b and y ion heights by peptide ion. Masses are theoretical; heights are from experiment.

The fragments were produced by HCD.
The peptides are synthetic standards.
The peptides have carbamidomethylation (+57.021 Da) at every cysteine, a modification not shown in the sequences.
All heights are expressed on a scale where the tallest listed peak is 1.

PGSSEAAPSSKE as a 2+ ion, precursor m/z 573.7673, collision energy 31
148.060 [0.680] (y1)
155.081 [0.260] (b2)
242.114 [0.200] (b3)
276.155 [0.390] (y2)
329.146 [0.090] (b4)
363.187 [0.130] (y3)
450.219 [0.090] (y4)
458.188 [0.150] (b5)
500.241 [0.160] (b11++)
529.225 [0.260] (b6)
547.272 [1.000] (y5)
600.262 [0.640] (b7)
618.309 [0.250] (y6)
689.346 [0.170] (y7)
784.347 [0.140] (b9)
818.389 [0.110] (y8)
871.379 [0.230] (b10)
992.453 [0.170] (y10)
999.474 [0.080] (b11)
1049.475 [0.230] (y11)

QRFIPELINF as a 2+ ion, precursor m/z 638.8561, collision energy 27
166.086 [0.210] (y1)
280.129 [0.570] (y2)
285.167 [0.020] (b2)
386.211 [0.080] (b6++)
393.213 [0.060] (y3)
432.235 [0.020] (b3)
442.753 [0.410] (b7++)
499.295 [0.130] (b8++)
506.297 [0.010] (y4)
545.319 [0.560] (b4)
556.317 [0.040] (b9++)
732.393 [0.160] (y6)
771.415 [0.490] (b6)
884.499 [1.000] (b7)
997.583 [0.970] (b8)
1111.626 [0.090] (b9)

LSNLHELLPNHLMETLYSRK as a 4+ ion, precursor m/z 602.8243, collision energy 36
147.113 [0.390] (y1)
201.123 [0.360] (b2)
277.158 [0.170] (y4++)
315.166 [0.130] (b3)
333.700 [0.060] (y5++)
390.246 [0.390] (y3)
514.266 [0.060] (y8++)
553.309 [1.000] (y4)
565.309 [0.140] (b5)
570.808 [0.050] (y9++)
619.329 [0.060] (b16+++)
634.841 [0.350] (b11++)
639.337 [0.230] (y10++)
666.393 [0.290] (y5)
691.383 [0.090] (b12++)
694.352 [0.520] (b6)
696.359 [0.110] (y11++)
744.885 [0.350] (y12++)
756.903 [0.100] (b13++)
767.441 [0.350] (y6)
801.427 [0.090] (y13++)
807.436 [0.510] (b7)
821.424 [0.110] (b14++)
896.484 [0.390] (y7)
920.520 [0.190] (b8)
922.490 [0.140] (y15++)
1027.524 [0.720] (y8)
1140.608 [0.160] (y9)
1277.667 [0.060] (y10)
1488.763 [0.070] (y12)

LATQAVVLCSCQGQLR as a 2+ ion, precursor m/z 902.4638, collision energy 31
175.119 [0.110] (y1)
185.128 [0.130] (b2)
286.176 [0.050] (b3)
288.203 [0.090] (y2)
414.235 [0.070] (b4)
416.262 [0.010] (y3)
473.283 [0.120] (y4)
485.272 [0.250] (b5)
584.340 [0.230] (b6)
601.342 [0.060] (y5)
683.409 [0.120] (b7)
761.372 [0.140] (y6)
796.493 [0.030] (b8)
848.404 [0.320] (y7)
1008.435 [0.890] (y8)
1121.519 [1.000] (y9)
1203.586 [0.020] (b11)
1220.587 [1.000] (y10)
1319.656 [0.400] (y11)
1390.693 [0.260] (y12)
1518.752 [0.020] (y13)

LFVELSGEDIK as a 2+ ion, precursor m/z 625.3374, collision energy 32
147.113 [0.070] (y1)
260.197 [0.200] (y2)
261.160 [1.000] (b2)
360.228 [0.130] (b3)
375.224 [0.100] (y3)
489.271 [0.110] (b4)
495.261 [0.010] (y9++)
504.266 [0.030] (y4)
561.288 [0.220] (y5)
648.320 [0.530] (y6)
761.404 [0.590] (y7)
890.447 [0.720] (y8)
989.515 [0.970] (y9)
1136.583 [0.130] (y10)

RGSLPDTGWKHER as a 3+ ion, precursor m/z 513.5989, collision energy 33
175.119 [0.210] (y1)
221.114 [0.080] (y3++)
256.153 [0.010] (b5++)
285.161 [0.080] (y4++)
301.162 [0.030] (b3)
304.162 [0.090] (y2)
364.190 [0.010] (b7++)
378.201 [0.130] (y5++)
406.712 [0.170] (y6++)
414.246 [0.310] (b4)
441.220 [0.570] (y3)
457.236 [1.000] (y7++)
563.275 [0.070] (y9++)
569.315 [0.380] (y4)
626.326 [0.860] (b6)
682.839 [0.060] (b12++)
691.844 [0.040] (y12++)
727.373 [0.040] (b7)
755.395 [0.100] (y5)
784.395 [0.220] (b8)
812.416 [0.140] (y6)
913.464 [0.050] (y7)
970.474 [0.090] (b9)
1028.491 [0.040] (y8)
1098.569 [0.040] (b10)
1125.544 [0.020] (y9)

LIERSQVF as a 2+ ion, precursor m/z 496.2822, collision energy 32
166.086 [0.510] (y1)
227.175 [0.120] (b2)
265.155 [0.080] (y2)
364.208 [0.060] (b6++)
512.319 [0.060] (b4)
599.351 [0.060] (b5)
636.346 [0.080] (y5)
727.410 [0.890] (b6)
765.389 [1.000] (y6)
826.478 [0.300] (b7)
878.473 [0.280] (y7)

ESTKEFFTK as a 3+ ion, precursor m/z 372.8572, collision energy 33
147.113 [0.800] (y1)
198.118 [0.050] (y3++)
217.082 [0.020] (b2)
248.160 [1.000] (y2)
271.652 [0.010] (y4++)
395.229 [0.590] (y3)
400.221 [0.080] (y6++)
446.225 [0.040] (b4)
450.745 [0.040] (y7++)
494.261 [0.030] (y8++)
542.297 [0.180] (y4)
671.340 [0.250] (y5)
799.435 [0.070] (y6)